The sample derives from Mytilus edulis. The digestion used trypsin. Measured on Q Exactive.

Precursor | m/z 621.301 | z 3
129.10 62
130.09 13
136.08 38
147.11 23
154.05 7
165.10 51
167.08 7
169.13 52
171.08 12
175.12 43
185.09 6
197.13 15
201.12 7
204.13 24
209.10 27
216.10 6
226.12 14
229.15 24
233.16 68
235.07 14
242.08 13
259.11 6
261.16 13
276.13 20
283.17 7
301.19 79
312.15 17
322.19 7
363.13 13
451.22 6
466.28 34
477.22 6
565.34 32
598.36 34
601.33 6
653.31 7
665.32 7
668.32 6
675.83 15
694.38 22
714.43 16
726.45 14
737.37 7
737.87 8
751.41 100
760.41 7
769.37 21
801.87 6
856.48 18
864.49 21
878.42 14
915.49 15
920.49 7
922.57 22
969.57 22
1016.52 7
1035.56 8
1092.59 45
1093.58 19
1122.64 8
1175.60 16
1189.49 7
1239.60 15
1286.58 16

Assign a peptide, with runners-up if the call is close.
FISM[Oxidation]QM[Oxidation]GGNLGEVYKR
Reliability: 99%

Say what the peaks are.
136.08 -> imm(Y) | 175.12 -> y1 | 233.16 -> a2 | 261.16 -> b2 | 283.17 -> y4++ | 363.13 -> internal-SM[Oxidation]Q | 466.28 -> y3 | 477.22 -> b4-H2O | 565.34 -> y4 | 675.83 -> y12-NH3++ | 694.38 -> y5 | 751.41 -> y6 | 864.49 -> y7 | 1035.56 -> y9 | 1092.59 -> y10 | 1239.60 -> y11

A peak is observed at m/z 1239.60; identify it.
Ion: y11. m/z: 1239.60. Corresponds to the last 11 residues (MGGNLGEVYKR), charge 1+.